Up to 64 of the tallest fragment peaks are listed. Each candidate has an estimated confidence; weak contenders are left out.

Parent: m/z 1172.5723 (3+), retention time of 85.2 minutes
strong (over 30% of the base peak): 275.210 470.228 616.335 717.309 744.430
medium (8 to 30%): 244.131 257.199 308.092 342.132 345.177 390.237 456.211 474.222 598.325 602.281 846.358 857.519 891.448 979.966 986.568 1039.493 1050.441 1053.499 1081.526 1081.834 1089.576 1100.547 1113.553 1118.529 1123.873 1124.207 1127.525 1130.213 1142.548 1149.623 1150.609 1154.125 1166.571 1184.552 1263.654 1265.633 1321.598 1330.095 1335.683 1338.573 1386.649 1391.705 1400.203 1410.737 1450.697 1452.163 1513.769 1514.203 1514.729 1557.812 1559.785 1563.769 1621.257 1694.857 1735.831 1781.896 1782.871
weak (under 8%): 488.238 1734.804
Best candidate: TDKEQDEGFC(cam)KPSIVSHFFNYEIKPEDKK
Assignment confidence: high
Not ruled out: none in contention
Modified residues: carbamidomethylation on C10
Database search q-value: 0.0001
Neutral mass: 3514.695 Da
Stretches of unproven order: T1-D2, G8-F9, C10-K11, P12-V15, P25-E26
Peak labels: 244.131 (DK internal); 257.199 (y2-H2O); 275.210 (y2); 342.132 (PED internal); 345.177 (b3); 390.237 (y3); 456.211 (b4-H2O); 470.228 (KPED internal); 474.222 (b4); 598.325 (y5-H2O); 602.281 (b5); 616.335 (y5); 717.309 (b6); 744.430 (y6); 846.358 (b7); 857.519 (y7); 891.448 (y14(2+)); 979.966 (b17(2+)); 986.568 (y8); 1050.441 (b9); 1053.499 (b18(2+)); 1089.576 (y18(2+)); 1100.547 (y27(3+)); 1118.529 (b19-NH3(2+)); 1149.623 (y9); 1166.571 (parent-H2O(3+)); 1263.654 (y10); 1321.598 (b22-NH3(2+)); 1330.095 (b22(2+)); 1335.683 (y22(2+)); 1338.573 (b11); 1386.649 (b23(2+)); 1391.705 (y23-NH3(2+)); 1400.203 (y23(2+)); 1410.737 (y11); 1450.697 (b24(2+)); 1557.812 (y12); 1563.769 (b26(2+)); 1621.257 (b27(2+)); 1694.857 (y13); 1734.804 (b15); 1781.896 (y14)

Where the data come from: Species in the dataset: Ixodes scapularis and Oryctolagus cuniculus. The sample: extract: urea protein extract, trypsin digest. Digestion of the proteins employed trypsin. Instrument of acquisition: Q Exactive HF.